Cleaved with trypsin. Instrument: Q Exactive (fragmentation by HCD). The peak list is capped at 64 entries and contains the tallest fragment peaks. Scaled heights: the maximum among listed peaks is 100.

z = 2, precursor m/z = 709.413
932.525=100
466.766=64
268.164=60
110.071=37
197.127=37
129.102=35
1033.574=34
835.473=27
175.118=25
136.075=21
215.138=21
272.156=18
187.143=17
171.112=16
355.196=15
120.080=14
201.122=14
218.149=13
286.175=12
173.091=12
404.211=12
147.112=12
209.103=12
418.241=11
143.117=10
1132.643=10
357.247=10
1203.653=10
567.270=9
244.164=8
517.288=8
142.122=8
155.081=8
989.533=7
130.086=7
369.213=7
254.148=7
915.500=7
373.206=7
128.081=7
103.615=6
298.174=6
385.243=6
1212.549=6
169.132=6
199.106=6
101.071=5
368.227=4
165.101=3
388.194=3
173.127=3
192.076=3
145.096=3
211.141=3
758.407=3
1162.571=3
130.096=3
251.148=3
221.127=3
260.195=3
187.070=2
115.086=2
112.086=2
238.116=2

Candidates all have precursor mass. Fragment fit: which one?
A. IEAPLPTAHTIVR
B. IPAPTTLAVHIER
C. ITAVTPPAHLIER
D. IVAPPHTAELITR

Selected: C, ITAVTPPAHLIER. b and y ions matched in the spectrum: 1 for A, 2 for B, 11 for C and 1 for D.

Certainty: 0.99
Identified fragments: H immonium 110.071 | R-NH3 immonium 112.086 | int. AV-CO 143.117 | int. TA-CO 145.096 | int. TA-H2O 155.081 | int. AV 171.112 | int. TA 173.091 | int. VT-CO 173.127 | y1+ 175.118 | a2+ 187.143 | b2-H2O+ 197.127 | int. TP 199.106 | int. VT 201.122 | int. AH 209.103 | b2+ 215.138 | int. HL 251.148 | b3-H2O+ 268.164 | b3+ 286.175 | int. VTP 298.174 | a4+ 357.247 | int. AVTP 369.213 | int. TAVT 373.206 | b4+ 385.243 | y7++ 418.241 | y8++ 466.766 | y9++ 517.288 | y7+ 835.473 | y8-NH3+ 915.500 | y8+ 932.525 | y9+ 1033.574 | y10+ 1132.643